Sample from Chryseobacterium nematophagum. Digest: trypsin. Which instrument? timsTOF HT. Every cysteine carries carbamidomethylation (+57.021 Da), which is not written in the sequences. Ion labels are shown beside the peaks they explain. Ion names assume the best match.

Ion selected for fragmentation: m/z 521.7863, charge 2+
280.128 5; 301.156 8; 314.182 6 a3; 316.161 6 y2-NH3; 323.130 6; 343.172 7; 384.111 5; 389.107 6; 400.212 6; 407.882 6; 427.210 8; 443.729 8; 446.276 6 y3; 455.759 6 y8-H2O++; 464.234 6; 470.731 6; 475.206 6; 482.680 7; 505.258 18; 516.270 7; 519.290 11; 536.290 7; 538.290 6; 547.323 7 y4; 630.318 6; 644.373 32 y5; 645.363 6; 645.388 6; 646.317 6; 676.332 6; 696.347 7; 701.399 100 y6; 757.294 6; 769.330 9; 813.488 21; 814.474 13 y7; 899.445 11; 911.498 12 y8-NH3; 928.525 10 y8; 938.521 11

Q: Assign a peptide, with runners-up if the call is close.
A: NNLGPTLWK
Assignment confidence: high

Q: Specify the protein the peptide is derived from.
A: Glycosyl hydrolase (D1631_10205, A0A3M7TL98), residues 252 to 260 (other genes whose proteins hold it: 1).